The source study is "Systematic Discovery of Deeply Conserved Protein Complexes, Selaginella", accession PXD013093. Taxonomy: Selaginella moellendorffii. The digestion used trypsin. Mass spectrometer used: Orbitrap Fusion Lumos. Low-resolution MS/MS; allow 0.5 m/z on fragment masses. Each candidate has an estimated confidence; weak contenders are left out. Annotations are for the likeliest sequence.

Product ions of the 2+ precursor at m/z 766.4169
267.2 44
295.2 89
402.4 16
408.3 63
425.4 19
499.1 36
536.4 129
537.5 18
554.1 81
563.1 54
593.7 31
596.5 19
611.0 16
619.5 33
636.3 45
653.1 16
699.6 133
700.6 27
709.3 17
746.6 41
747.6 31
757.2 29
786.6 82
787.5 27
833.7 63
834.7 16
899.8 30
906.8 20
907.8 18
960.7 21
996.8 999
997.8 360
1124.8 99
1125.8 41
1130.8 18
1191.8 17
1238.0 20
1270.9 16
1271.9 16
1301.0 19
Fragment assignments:
a2 267.2
b2 295.2
b3 408.3
y10^2+ 499.1
b4 536.4
b4 M+1 537.5
y11-H2O^2+ 554.1
y11^2+ 563.1
y12^2+ 619.5
y7 699.6
y7 M+1 700.6
b6 746.6
y8 786.6
y8 M+1 787.5
b7 833.7
b7 M+1 834.7
y9 899.8
y10 996.8
y10 M+1 997.8
y11 1124.8
y11 M+1 1125.8
b10 1130.8
b12 1301.0
Candidates:
- FFIQPLSPAEAVGR (secure)
Mods: none; Mass error: -0.1 ppm; Matched intensity: 87%; Backbone bonds with an ion: 8 of 13; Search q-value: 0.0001; Source protein: Oxygen-evolving enhancer protein 3 (SELMODRAFT_106248, D8S1M9); Location: 55-68; Protein's organism: Selaginella moellendorffii; Measured neutral mass: 1530.819 Da; Order not shown by the fragments: P8-E10, A11-V12, G13-R14